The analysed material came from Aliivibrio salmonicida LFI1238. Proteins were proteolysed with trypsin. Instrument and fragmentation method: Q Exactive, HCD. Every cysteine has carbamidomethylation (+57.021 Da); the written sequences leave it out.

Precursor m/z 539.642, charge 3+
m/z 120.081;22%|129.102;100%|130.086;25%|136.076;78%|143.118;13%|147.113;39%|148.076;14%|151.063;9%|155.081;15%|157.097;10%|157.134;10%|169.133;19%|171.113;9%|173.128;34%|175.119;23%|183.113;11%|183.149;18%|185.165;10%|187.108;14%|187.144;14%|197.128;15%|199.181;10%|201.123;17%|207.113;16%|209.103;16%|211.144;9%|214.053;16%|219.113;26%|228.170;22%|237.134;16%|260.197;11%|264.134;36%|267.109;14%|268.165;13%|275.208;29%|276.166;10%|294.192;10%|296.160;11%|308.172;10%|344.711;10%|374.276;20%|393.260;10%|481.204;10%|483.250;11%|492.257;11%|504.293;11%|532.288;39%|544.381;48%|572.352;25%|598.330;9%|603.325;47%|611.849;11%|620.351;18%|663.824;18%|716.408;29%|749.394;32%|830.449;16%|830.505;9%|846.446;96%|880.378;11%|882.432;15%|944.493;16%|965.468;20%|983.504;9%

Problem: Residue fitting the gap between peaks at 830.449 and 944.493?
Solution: The separation is 114.044, consistent with asparagine (N) at residue mass 114.043.

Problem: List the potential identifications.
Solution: (-17.03)-QAIVHAINNEGIVKK (confidence 0.99)

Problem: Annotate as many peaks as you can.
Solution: 129.102: y1-H2O | 130.086: y1-NH3 | 147.113: y1 | 155.081: a2 | 268.165: a3 | 275.208: y2 | 296.160: b3 | 308.172: int VHA | 374.276: y3 | 504.293: a5 | 532.288: b5 | 544.381: y5 | 603.325: b6 | 611.849: y11(2+) | 716.408: b7 | 830.449: b8 | 944.493: b9

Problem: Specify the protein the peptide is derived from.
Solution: Transport protein, extracellular solute-binding protein (VSAL_I0095, B6EP54), residues 293 to 307.

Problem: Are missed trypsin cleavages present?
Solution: 1 found, after K14.